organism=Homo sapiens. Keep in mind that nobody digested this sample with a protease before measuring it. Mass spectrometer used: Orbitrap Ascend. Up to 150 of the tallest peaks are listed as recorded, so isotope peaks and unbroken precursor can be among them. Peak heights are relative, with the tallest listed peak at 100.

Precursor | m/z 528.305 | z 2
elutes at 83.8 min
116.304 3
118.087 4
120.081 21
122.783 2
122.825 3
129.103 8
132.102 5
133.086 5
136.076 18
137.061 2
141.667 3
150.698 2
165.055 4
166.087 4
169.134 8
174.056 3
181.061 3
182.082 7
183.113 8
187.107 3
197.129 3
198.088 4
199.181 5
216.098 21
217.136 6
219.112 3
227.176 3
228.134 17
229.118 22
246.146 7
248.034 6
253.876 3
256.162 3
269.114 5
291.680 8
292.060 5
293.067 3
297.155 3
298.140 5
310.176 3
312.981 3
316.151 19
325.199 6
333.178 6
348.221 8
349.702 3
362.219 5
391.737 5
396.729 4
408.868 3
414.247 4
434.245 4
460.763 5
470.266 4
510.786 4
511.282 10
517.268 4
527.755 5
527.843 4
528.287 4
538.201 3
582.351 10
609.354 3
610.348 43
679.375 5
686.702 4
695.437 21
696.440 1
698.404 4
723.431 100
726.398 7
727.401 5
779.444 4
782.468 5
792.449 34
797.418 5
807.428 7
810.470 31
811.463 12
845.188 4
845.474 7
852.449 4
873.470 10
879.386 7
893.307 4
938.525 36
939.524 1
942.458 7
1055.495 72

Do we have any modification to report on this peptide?
No, none.

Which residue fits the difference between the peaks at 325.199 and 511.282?
The separation is 186.083, consistent with tryptophan (W) at residue mass 186.079.

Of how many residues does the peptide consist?
It has 9 residues.

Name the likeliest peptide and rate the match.
APRWVLSQV, 99%

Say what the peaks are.
118.087 [y1], 198.088 [internal SQ-H2O], 216.098 [internal SQ], 228.134 [y2-H2O], 229.118 [y2-NH3], 246.146 [y2], 316.151 [y3-NH3], 325.199 [b3], 333.178 [y3], 362.219 [b6^2], 396.729 [b7-H2O^2], 460.763 [b8-H2O^2], 511.282 [b4], 582.351 [a5], 610.348 [b5], 695.437 [a6], 696.440 [a6 isotope], 723.431 [b6], 782.468 [a7], 792.449 [b7-H2O], 810.470 [b7], 938.525 [b8], 939.524 [b8 isotope]

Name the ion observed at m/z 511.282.
m/z 511.282, ion b4, the first 4 residues (APRW), charge 1+.

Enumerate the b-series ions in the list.
b3, b4, b5, b6, b7 and b8.

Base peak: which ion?
m/z 723.431 is b6: the first 6 residues (APRWVL), charge 1+.